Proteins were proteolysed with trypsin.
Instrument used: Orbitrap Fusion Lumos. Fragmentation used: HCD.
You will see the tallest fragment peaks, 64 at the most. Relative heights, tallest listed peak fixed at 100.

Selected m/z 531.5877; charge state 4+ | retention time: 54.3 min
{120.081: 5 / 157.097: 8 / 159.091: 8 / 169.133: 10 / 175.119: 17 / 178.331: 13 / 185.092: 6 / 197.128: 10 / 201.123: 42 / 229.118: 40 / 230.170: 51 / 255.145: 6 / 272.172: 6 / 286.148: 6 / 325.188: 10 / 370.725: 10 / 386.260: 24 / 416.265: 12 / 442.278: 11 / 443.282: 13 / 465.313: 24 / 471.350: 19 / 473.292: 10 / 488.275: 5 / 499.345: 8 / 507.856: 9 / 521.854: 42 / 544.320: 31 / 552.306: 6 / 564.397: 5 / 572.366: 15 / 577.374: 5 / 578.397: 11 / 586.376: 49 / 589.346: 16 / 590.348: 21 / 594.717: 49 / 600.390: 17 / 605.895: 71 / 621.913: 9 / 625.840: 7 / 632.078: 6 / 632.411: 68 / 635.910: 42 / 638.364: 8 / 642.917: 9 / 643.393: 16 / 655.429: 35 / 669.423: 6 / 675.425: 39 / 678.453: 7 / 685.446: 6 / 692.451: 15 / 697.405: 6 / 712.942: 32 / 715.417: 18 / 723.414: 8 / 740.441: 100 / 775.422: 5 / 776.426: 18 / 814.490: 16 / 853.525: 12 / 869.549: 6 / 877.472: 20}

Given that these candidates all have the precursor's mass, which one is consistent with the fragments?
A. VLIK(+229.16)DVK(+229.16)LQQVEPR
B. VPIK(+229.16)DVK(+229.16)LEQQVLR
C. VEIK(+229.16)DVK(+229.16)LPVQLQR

VEIK(+229.16)DVK(+229.16)LPVQLQR, choice C. In terms of matched b and y ions, the counts are 4 for A, 4 for B and 17 for C.

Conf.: very strong, 99%
Labelled peaks:
y1: 175.119
y3: 416.265
y4: 544.320
y5: 643.393
y6: 740.441
y6(2+): 370.725
y7: 853.525
y8(2+): 605.895
y9(2+): 655.429
y10(2+): 712.942
y11(3+): 594.717
y12(3+): 632.411
y13(3+): 675.425
b2: 229.118
b5: 814.490
b7(2+): 635.910
b8(2+): 692.451
y2-NH3: 286.148
y6-NH3: 723.414
a2: 201.123
PV-CO internal: 169.133
PV internal: 197.128
PVQ internal: 325.188
IK(+229.16) internal: 471.350
K(+229.16)D internal: 473.292
IK(+229.16)D internal: 586.376
EIK(+229.16) internal: 600.390
IK(+229.16)DV internal: 685.446
EIK(+229.16)D internal: 715.417
cleaved tag: 230.170